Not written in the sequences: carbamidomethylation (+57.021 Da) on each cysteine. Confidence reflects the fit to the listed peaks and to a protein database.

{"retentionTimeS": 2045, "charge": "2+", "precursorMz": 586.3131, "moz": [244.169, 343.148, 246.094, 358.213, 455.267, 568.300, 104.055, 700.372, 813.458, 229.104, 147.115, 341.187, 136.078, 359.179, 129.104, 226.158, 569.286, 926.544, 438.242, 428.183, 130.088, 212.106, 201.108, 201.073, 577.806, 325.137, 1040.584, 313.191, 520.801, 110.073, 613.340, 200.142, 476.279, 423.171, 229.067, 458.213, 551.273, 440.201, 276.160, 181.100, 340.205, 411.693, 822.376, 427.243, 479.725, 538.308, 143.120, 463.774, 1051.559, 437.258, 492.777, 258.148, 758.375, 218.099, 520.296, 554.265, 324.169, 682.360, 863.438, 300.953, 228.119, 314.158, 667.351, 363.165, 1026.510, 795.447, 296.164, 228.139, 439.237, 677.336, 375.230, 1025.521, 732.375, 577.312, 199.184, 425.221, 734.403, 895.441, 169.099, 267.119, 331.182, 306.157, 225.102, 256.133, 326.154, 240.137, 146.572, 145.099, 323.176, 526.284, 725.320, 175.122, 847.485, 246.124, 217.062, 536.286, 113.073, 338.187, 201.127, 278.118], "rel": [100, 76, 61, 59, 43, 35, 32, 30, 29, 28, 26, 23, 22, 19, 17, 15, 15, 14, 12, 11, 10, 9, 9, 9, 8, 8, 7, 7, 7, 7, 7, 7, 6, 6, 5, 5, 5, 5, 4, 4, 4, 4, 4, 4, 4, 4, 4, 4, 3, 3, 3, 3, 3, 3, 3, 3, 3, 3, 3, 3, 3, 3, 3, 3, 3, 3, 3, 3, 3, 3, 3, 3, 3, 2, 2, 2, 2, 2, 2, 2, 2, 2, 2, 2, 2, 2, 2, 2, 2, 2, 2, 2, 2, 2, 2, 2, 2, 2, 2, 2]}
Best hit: MNIISHTVEK (very likely, 90%)
Modifications: none
Molecular formula: C50H86N14O16S
Calculated mass: 1170.6067 Da
Error: +4.2 ppm
Share of listed intensity explained: 38%
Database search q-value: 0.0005
Order not fixed by the main ion series: none
Fragment ions:
147.115,y1
276.160,y2
375.230,y3
476.279,y4
613.340,y5
700.372,y6
813.458,y7
926.544,y8
463.774,y8++
1040.584,y9
520.801,y9++
246.094,b2
359.179,b3
1025.521,b9
129.104,y1-H2O
130.088,y1-NH3
258.148,y2-H2O
682.360,y6-H2O
795.447,y7-H2O
455.267,y8-NH3++
229.067,b2-NH3
218.099,a2
331.182,a3
577.312,parent-H2O++
577.806,parent-NH3++
326.154,internal SHT
338.187,internal ISH
425.221,internal SHTV
439.237,internal ISHT
104.055,imm. M
110.073,imm. H

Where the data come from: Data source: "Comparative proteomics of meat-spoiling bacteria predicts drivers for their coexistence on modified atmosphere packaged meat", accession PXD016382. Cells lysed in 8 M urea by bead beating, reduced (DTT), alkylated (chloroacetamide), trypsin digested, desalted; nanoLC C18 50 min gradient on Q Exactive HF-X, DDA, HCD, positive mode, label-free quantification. Experimental condition: material: bacterial cells; medium: meat simulation medium; time: exponential growth phase. The enzyme used for digestion was trypsin. Mass spectrometer Q Exactive HF-X, fragmentation HCD.